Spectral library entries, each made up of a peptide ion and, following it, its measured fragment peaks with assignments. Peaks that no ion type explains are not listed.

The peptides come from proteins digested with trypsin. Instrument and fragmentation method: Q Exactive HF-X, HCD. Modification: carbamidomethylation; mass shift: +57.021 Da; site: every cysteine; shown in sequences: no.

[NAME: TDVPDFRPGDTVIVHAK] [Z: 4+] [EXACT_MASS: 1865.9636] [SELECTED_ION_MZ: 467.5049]
ProductMz    Rel. Int.    Annotation
110.0731     12           immonium H
120.0827     100          immonium F
129.1041     11           y1-H2O
130.0884     4            y1-NH3
147.1148     12           y1
189.0898     11           a2
217.0850     32           b2
218.1532     5            y2
316.1551     5            b3
350.2229     4            int(IVH)
355.2137     11           y3
454.2835     11           y4
493.2459     4            b9++
517.9548     26           y14+++
567.3694     17           y5
670.3892     11           y12++
727.9008     14           y13++
776.4288     8            y14++
985.4865     4            b9
Match confidence: secure

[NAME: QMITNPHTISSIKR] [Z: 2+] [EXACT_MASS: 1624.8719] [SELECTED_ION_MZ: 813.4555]
ProductMz    Rel. Int.    Annotation
101.0727     2            a1
175.1215     14           y1
216.1011     1            int(TN)
232.1145     6            a2
235.1224     2            int(PH)
242.0996     5            b2-H2O
260.1101     15           b2
303.2186     2            y2
355.1850     4            b3-H2O
356.1682     5            b3-NH3
373.1954     11           b3
456.2361     3            b4-H2O
457.2170     4            b4-NH3
474.2447     3            b4
503.3355     2            y4
510.8103     2            y9-H2O++
519.8146     10           y9++
570.2786     6            b5-H2O
576.8380     4            y10++
588.2929     2            b5
590.3691     9            y5
627.3610     9            y11++
675.3837     2            y12-NH3++
683.9050     10           y12++
703.4560     5            y6
749.4284     3            y13++
804.4510     43           parent-H2O++
804.9437     100          parent-NH3++
941.5621     5            y8
1020.6003    2            y9-H2O
1038.6195    44           y9
1152.6669    10           y10
1253.7147    15           y11
1366.8063    6            y12
Match confidence: secure

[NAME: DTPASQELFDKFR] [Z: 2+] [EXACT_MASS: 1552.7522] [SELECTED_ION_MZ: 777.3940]
ProductMz    Rel. Int.    Annotation
141.1042     6            int(PA-CO)
169.0997     11           int(PA)
175.1216     8            y1
189.0896     11           a2
217.0849     7            b2
256.1330     7            int(PAS)
286.1440     3            a3
296.1283     5            b3-H2O
314.1396     3            b3
322.1924     4            y2
384.1924     4            int(PASQ)
385.1768     4            b4
450.2882     13           y3
513.2373     5            int(PASQE)
565.3183     6            y4
585.3096     13           y9++
620.8297     5            y10++
626.3245     2            int(PASQEL)
660.3510     10           y11-H2O++
669.3556     100          y11++
712.3884     10           y5
719.8793     9            y12++
768.3879     7            parent-H2O++
825.4750     10           y6
954.5199     13           y7
1082.5759    9            y8
1169.6134    16           y9
1240.6451    7            y10
1337.7025    10           y11
Match confidence: secure